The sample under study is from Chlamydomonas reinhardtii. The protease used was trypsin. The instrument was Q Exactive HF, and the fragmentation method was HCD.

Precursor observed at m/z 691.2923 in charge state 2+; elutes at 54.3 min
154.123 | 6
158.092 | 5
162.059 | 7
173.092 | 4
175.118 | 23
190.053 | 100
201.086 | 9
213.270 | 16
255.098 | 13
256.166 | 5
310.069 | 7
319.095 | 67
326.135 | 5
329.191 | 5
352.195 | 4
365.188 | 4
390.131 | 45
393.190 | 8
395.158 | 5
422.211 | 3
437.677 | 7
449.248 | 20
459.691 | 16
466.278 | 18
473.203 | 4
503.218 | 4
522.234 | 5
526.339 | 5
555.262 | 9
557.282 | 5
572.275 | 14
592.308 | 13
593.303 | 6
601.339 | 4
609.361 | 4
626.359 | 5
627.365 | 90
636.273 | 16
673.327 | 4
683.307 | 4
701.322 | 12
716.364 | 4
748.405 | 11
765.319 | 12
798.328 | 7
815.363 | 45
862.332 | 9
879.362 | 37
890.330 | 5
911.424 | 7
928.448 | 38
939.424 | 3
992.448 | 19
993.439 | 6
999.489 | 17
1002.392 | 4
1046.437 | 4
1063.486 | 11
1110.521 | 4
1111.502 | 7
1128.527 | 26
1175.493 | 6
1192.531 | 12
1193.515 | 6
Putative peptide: (ac)-M(ox)EALNENEAM(ox)R
Assignment confidence: confident, 99%
Formula: C53H88N16O23S2; Matched intensity: 63%; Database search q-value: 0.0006; Protein: Fungal lipase-type domain-containing protein (CHLRE_14g622800v5, A0A2K3CY29); Location: 1-11; Taxon: Chlamydomonas reinhardtii
Peak annotations: 158.092 = y1-17, 162.059 = a1, 173.092 = int. EA-28, 175.118 = y1, 190.053 = b1, 201.086 = int. EA, 255.098 = b2-64, 319.095 = b2, 326.135 = b3-64, 329.191 = y3-64, 390.131 = b3, 393.190 = y3, 503.218 = b4, 522.234 = y4, 572.275 = y5-64, 636.273 = y5, 701.322 = y6-64, 765.319 = y6, 815.363 = y7-64, 862.332 = y7-17, 879.362 = y7, 928.448 = y8-64, 992.448 = y8, 999.489 = y9-64, 1063.486 = y9, 1128.527 = y10-64, 1175.493 = y10-17, 1192.531 = y10